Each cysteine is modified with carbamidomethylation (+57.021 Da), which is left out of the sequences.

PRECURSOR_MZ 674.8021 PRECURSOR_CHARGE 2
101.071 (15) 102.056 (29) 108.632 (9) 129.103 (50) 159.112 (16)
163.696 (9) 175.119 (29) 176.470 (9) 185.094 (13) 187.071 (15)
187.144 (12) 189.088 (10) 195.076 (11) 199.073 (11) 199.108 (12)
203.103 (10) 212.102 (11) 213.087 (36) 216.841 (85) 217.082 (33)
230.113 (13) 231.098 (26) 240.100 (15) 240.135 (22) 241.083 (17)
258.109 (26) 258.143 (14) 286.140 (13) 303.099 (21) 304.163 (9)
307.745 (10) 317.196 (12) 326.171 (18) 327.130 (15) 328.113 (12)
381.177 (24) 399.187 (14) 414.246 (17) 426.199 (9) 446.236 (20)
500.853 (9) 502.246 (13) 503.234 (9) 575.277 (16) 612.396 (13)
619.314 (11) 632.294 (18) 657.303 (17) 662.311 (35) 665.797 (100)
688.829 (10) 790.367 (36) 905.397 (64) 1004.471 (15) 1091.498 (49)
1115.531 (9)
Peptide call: QESVDQSEEAAR
Match confidence: 99%
Elemental formula: C52H85N17O25; Theoretical neutral mass: 1347.5903 Da; Precursor mass error: -0.4 ppm
Marked peaks:
y1	175.119
y3	317.196
y4	446.236
y5	575.277
y6	662.311
y7	790.367
y8	905.397
y9	1004.471
y10	1091.498
b2	258.109
b2-H2O	240.100
b2-NH3	241.083
b3-H2O	327.130
b3-NH3	328.113
b4-H2O	426.199
a1	101.071
a2	230.113
parent-H2O++	665.797
int ES-CO	189.088
int ES-H2O	199.073
int ES	217.082
immonium E	102.056

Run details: Origin (species): Homo sapiens. Recorded for this sample: material: brain tissue; clinical group: idiopathic Parkinson's disease. Cleaved with trypsin. MS instrument: Q Exactive HF | fragmentation: HCD.